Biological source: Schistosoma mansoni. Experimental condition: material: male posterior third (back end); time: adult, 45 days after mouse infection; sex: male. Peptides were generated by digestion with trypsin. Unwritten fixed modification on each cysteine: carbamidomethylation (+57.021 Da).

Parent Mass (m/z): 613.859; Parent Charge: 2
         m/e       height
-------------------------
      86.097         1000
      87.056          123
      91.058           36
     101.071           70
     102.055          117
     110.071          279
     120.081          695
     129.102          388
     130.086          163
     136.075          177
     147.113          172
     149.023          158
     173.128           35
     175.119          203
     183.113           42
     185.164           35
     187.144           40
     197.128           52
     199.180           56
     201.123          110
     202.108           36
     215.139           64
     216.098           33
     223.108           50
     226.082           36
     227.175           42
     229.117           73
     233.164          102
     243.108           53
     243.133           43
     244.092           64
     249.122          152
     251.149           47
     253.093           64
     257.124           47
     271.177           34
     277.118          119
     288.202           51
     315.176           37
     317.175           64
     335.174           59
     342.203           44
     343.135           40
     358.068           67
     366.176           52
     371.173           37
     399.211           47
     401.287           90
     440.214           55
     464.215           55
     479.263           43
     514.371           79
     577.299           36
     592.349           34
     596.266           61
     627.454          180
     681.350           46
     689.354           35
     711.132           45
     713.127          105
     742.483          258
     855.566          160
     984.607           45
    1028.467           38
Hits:
1) AGNELDLILIR | 99%
Formula: C54H95N15O17
Monoisotopic mass: 1225.7030 Da
Intensity explained: 37%
Backbone bonds with an ion: 8 of 10
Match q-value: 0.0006
Protein match: PDZ domain-containing protein (A0A5K4F5C9)
Protein positions: 457-467
Observed mass: 1225.703 Da
Fragment assignments: 175.119 (y1), 288.202 (y2), 401.287 (y3), 514.371 (y4), 627.454 (y5), 742.483 (y6), 855.566 (y7), 984.607 (y8), 243.108 (b3), 271.177 (y2-NH3), 226.082 (b3-NH3), 101.071 (a2), 342.203 (internal-LDL), 86.097 (immonium L/I), 87.056 (immonium N), 102.055 (immonium E)